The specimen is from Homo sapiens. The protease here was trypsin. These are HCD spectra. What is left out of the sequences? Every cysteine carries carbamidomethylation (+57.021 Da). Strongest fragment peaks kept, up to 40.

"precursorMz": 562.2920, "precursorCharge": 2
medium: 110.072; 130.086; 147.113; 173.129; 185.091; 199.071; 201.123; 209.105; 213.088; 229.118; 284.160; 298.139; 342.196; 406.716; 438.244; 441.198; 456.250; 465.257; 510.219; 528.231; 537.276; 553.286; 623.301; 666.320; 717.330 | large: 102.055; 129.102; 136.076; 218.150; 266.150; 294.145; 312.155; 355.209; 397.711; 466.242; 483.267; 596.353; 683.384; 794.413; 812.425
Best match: [Gln->pyro-Glu]-QTVESIQHAK
Confidence: 99%
Modifications: cyclisation to pyroglutamate on the N-terminus
Molecular formula: C48H78N14O17
Theoretical neutral mass: 1122.5669 Da
Backbone bonds with an ion: 8 of 9
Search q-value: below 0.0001
Protein's organism: Homo sapiens
Measured neutral mass: 1122.569 Da
Order taken from the database: Q1-T2
Labelled peaks: 683.384: y6, 812.425: y7, 294.145: b3-H2O, 355.209: y3, 397.711: y7-H2O++, 483.267: y4, 596.353: y5, 466.242: y4-NH3, 102.055: Imm-E, 129.102: y1-H2O, 218.150: y2, 312.155: b3, 794.413: y7-H2O, 229.118: internal VE, 147.113: y1, 441.198: b4, 284.160: a3, 510.219: b5-H2O, 130.086: y1-NH3, 201.123: y2-NH3, 110.072: Imm-H, 553.286: parent-H2O++, 406.716: y7++, 465.257: y4-H2O, 209.105: internal HA, 528.231: b5, 456.250: y8++, 213.088: b2, 342.196: y6++, 623.301: b6-H2O, 185.091: a2